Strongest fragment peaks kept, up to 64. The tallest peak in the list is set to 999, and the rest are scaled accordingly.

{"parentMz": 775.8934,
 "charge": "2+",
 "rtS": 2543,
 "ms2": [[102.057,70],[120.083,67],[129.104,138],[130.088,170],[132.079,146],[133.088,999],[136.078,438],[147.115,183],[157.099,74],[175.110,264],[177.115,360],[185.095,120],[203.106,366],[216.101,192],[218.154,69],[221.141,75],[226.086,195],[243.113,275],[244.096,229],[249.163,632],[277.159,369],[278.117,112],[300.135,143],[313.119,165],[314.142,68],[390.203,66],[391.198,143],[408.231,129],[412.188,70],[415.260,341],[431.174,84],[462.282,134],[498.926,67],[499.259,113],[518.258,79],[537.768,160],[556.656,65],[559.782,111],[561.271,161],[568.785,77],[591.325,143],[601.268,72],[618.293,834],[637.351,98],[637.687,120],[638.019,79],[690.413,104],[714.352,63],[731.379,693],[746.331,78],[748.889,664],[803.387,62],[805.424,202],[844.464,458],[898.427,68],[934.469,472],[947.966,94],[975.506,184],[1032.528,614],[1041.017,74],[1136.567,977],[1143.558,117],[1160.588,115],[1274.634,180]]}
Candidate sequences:
- LYNQGMILGGNNEK (confidence 0.99)
Modified residues: none
Formula: C66H107N19O22S
Calculated monoisotopic mass: 1549.7559 Da
Mass error: +10.5 ppm
Explained intensity: 40%
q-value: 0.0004
Source protein: Leucine--tRNA ligase (leuS, A0AAW8RHJ0)
Observed mass: 1549.772 Da
Residues the ladder does not order: L1-Y2, G10-N11, N12-E13
Peak identities:
- 102.057: imm. E
- 129.104: y1-H2O
- 130.088: y1-NH3
- 136.078: imm. Y
- 147.115: y1
- 249.163: a2
- 277.159: b2
- 300.135: NQG internal
- 390.203: y3
- 431.174: NQGM internal
- 561.271: y5
- 601.268: y6-NH3
- 618.293: y6
- 714.352: y7-NH3
- 731.379: y7
- 803.387: b7-NH3
- 844.464: y8
- 975.506: y9
- 1032.528: y10
- 1160.588: y11
- 1274.634: y12

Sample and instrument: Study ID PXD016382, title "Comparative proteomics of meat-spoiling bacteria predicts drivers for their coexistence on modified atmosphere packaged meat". Sample details: material: bacterial cells; medium: meat simulation medium; time: exponential growth phase. Protease for the digest: trypsin. Which instrument and fragmentation? Q Exactive HF-X and HCD.